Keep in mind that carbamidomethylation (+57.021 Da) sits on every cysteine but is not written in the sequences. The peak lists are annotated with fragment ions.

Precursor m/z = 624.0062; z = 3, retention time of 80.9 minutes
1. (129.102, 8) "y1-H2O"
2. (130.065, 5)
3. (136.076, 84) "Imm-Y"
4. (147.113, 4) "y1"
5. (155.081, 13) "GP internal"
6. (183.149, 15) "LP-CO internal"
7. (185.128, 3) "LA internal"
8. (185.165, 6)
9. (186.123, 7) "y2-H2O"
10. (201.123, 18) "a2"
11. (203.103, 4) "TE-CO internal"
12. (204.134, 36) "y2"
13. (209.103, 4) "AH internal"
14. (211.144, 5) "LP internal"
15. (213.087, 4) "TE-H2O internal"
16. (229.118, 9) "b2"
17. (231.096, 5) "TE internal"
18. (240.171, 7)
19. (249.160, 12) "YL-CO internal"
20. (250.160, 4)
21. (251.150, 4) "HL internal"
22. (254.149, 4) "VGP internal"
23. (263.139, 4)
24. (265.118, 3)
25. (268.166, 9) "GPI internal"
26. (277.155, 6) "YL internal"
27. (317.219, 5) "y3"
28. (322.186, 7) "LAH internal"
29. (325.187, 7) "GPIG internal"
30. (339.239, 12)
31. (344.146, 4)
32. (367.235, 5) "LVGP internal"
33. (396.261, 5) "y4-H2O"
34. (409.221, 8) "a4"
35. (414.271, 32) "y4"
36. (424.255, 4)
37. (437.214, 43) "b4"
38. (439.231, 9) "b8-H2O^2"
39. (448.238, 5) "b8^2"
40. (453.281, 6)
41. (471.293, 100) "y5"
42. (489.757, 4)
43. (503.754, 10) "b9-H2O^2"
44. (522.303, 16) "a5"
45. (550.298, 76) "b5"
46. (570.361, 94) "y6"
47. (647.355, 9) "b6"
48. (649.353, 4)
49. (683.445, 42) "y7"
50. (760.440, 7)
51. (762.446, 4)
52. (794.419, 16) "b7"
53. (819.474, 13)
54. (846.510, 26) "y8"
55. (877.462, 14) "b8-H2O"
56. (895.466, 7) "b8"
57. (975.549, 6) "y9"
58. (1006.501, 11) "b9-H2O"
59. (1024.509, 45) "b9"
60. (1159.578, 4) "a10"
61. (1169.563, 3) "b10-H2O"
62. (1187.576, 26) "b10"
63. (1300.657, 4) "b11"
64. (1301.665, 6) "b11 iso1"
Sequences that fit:
- DLAHLPFTEYLVGPIGK: 99%
Elemental formula: C89H136N20O24
Error: -3.7 ppm
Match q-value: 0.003
Peptide ends: one end was not made by the enzyme

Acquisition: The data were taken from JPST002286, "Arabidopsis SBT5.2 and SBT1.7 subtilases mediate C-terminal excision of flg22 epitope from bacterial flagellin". Sample details: organism: Arabidopsis thaliana; strain: Columbia; material: leaf apoplastic fluid; genotype: wild type; extract: Lys-C/trypsin digest. The protein sample was treated with trypsin for digestion. Instrument: Q Exactive; fragmentation: HCD.